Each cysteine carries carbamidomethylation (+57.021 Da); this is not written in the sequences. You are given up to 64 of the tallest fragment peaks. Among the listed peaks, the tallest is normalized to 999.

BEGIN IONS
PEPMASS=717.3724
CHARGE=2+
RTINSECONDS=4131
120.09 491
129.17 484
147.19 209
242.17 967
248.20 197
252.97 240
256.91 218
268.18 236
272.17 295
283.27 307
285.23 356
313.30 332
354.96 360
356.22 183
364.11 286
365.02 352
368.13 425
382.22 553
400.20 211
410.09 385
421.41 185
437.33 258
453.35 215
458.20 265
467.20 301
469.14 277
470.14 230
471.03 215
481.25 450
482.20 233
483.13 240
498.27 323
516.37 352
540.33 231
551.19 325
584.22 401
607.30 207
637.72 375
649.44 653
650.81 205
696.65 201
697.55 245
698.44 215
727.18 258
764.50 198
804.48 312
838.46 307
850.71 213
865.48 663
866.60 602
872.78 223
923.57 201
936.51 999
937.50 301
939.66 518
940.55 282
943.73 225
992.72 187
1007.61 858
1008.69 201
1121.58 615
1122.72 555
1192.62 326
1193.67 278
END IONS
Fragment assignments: 421.41 [y3]; 649.44 [y5]; 764.50 [y6]; 865.48 [y7]; 936.51 [y8]; 1007.61 [y9]; 1121.58 [y10]; 1192.62 [y11]; 129.17 [b2]; 242.17 [b3]; 313.30 [b4]; 498.27 [b6]; 481.25 [b6-17]; 285.23 [a4]; 120.09 [imm(F)]; 937.50 [y8 13C]; 1008.69 [y9 13C]; 1193.67 [y11 13C]
Candidate: GALANAATDLDFVR [0.99]
Elemental formula: C62H100N18O21
Mass error: -0.6 ppm
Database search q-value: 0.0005
Neutral mass: 1432.730 Da

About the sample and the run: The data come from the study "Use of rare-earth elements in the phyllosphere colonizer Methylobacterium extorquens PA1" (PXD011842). Origin (species): Methylorubrum extorquens PA1. Recorded for this sample: strain: PA1; material: bacterial cells. Digestion: trypsin. Instrument = Orbitrap Fusion; fragmentation = HCD. Fragment m/z values are accurate only to about 0.5.